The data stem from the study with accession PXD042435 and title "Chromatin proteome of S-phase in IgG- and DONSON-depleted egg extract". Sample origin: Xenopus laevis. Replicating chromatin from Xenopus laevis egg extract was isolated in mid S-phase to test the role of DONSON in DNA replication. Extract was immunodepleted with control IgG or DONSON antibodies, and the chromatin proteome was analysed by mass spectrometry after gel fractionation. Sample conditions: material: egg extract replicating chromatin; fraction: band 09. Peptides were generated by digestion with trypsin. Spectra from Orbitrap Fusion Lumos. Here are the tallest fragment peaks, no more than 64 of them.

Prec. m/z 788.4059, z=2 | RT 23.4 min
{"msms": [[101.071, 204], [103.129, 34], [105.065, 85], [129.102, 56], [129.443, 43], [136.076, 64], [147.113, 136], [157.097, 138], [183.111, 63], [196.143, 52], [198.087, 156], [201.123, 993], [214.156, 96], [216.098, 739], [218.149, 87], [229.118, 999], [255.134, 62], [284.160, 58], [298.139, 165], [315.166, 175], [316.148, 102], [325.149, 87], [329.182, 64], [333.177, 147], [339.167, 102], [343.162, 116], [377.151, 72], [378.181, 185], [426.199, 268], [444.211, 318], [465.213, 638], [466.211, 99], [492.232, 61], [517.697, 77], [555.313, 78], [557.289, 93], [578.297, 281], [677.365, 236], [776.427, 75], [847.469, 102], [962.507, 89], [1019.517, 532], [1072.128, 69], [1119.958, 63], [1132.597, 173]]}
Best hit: DLSQIGDAVVISC[+57.0215]AK (99%)
Matched intensity: 80%
Backbone bonds with an ion: 13 of 14
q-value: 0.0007
Ion assignments: 101.071 immonium Q, 129.102 y1-18, 147.113 y1, 198.087 int. SQ-18, 201.123 a2, 216.098 int. SQ, 218.149 y2, 229.118 b2, 298.139 b3-18, 316.148 b3, 329.182 int. LSQ, 343.162 int. GDAV, 378.181 y3, 426.199 b4-18, 444.211 b4, 465.213 y4, 557.289 b5, 578.297 y5, 677.365 y6, 776.427 y7, 847.469 y8, 962.507 y9, 1019.517 y10, 1132.597 y11